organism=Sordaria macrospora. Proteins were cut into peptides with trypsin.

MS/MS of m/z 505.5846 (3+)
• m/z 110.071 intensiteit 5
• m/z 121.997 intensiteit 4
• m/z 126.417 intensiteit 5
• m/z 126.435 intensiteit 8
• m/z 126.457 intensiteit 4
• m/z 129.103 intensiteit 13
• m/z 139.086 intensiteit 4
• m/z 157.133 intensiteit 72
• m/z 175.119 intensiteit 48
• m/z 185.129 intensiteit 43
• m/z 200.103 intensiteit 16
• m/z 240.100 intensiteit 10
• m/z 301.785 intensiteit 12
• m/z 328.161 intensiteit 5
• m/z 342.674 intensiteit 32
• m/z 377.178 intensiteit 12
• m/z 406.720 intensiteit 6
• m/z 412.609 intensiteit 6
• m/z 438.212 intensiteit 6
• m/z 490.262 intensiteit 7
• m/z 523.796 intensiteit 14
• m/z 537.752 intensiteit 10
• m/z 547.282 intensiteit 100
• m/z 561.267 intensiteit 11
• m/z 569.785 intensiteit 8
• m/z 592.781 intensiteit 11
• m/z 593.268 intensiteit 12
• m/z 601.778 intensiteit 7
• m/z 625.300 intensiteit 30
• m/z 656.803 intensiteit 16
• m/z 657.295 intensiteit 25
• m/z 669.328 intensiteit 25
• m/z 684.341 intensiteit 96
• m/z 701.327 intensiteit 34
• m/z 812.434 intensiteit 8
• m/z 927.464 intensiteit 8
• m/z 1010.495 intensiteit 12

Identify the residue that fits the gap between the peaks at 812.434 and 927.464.
Subtraction gives 115.030, which matches the residue mass of aspartate (D) (115.027).

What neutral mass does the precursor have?
Neutral mass: 1513.732 Da; formula: (m/z − 1.00728) × 3.

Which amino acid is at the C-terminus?
Arginine (R).

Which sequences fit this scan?
- LAQQM(+15.99)DKHGLSDR (very strong, 99%)

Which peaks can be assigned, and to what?
110.071 imm(H), 157.133 a2, 175.119 y1, 185.129 b2, 200.103 internal-AQ, 328.161 internal-AQQ, 342.674 y6(2+), 377.178 y3, 406.720 y7(2+), 438.212 internal-DKHG, 490.262 y4, 537.752 y9(2+), 547.282 y5, 561.267 b10-NH3(2+), 569.785 b10(2+), 592.781 y10-H2O(2+), 593.268 y10-NH3(2+), 601.778 y10(2+), 656.803 y11-H2O(2+), 657.295 y11-NH3(2+), 669.328 y12-CH4SO(2+), 684.341 y6, 701.327 y12(2+), 812.434 y7, 927.464 y8, 1010.495 y9-CH4SO

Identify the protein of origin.
ABC transporter domain-containing protein (SMACR_05099, A0A8S8ZWU8), residues 54 to 66.

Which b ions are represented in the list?
b2 and b10.

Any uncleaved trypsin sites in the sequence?
1 found, after K7.